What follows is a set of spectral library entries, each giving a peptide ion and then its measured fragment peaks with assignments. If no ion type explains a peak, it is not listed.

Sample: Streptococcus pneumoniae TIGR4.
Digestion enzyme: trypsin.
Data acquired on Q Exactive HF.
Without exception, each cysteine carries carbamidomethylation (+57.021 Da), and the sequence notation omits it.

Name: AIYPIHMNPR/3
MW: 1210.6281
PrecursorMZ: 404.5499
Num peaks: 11
110.07 42 imm(H)
136.08 94 imm(Y)
157.13 100 a2
327.66 65 y5^2+
348.19 15 b3
386.21 13 y3
432.73 21 y7^2+
517.26 63 y4
654.31 94 y5
767.40 35 y6
864.44 19 y7
Estimated confidence: 99%

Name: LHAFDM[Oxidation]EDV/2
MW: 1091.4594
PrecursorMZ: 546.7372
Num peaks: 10
86.10 100 imm(L/I)
102.06 33 imm(E)
110.07 21 imm(H)
118.09 57 y1
233.11 35 y2
251.15 87 b2
322.19 53 b3
366.16 19 b6^2+
584.28 50 b5
731.32 17 b6
Estimated confidence: 99%

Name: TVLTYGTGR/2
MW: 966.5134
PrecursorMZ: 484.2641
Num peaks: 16
72.08 3 imm(V)
74.06 2 a1
86.10 15 imm(L/I)
136.08 3 imm(Y)
158.09 2 y1-NH3
173.13 100 a2
175.12 2 y1
187.14 3 internal-LT-CO
201.12 26 b2
215.14 3 internal-LT
314.21 2 b3
373.18 2 y4-NH3
390.21 11 y4
553.27 11 y5
654.32 10 y6
767.40 12 y7
Estimated confidence: 99%

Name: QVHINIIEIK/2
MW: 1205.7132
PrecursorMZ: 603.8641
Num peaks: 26
84.08 36 imm(K-NH3)
86.10 100 imm(L/I)
110.07 80 imm(H)
129.10 57 y1-H2O
130.09 52 y1-NH3
147.11 91 y1
200.14 58 a2
210.12 18 b2-H2O
223.15 16 internal-HI-CO
228.13 22 b2
251.15 22 internal-HI
260.20 88 y2
341.22 24 internal-INI
347.18 30 b3-H2O
348.17 62 b3-NH3
365.19 49 b3
371.23 31 y3-H2O
389.24 25 y3
461.25 17 b4-NH3
470.26 24 internal-NIIE
478.27 27 b4
490.30 20 y8^2+
575.30 50 b5-NH3
687.39 16 b6-H2O
688.37 37 b6-NH3
705.39 21 b6
Estimated confidence: 99%